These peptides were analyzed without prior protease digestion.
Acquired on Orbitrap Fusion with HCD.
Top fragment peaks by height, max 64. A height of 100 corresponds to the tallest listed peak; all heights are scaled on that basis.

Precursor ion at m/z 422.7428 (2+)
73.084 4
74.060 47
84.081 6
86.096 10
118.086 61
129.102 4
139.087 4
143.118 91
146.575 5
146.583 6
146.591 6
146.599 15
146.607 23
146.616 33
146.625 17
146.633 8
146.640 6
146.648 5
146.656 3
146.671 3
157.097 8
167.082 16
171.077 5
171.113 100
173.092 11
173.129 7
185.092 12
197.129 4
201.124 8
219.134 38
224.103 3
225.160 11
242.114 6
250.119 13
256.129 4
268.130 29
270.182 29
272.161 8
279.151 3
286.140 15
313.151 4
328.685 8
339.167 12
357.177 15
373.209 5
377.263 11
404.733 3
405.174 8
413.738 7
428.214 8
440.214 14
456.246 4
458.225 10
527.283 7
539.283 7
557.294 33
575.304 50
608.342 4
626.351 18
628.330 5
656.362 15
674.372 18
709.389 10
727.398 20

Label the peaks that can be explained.
y1 +V at 118.086 | y2 +T at 219.134 | y6 at 575.304 | y7 +V at 674.372 | b2 +AV at 171.113 | b3 +V at 270.182 | b7 at 626.351 | b8 +T at 727.398 | y2-18 at 201.124 | y3-18 at 272.161 | y4-18 at 373.209 | y6-18 at 557.294 | y7-18 at 656.362 | b7-18 at 608.342 | b8-18 at 709.389 | a2 at 143.118 | precursor-18(2+) at 413.738 | int(PS-28) at 157.097 | int(PS-18) at 167.082 | int(TA) at 173.092 | int(PS) at 185.092 | int(VP) at 197.129 | int(PST-18) at 268.130 | int(PST) at 286.140 | int(PSTA) at 357.177 | int(PSTAT) at 458.225 | T immonium at 74.060

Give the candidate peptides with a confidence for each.
AVVPSTATV
Confidence: 98%

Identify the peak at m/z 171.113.
The signal at m/z 171.113 is annotated b2: the first 2 residues (AV), charge 1+.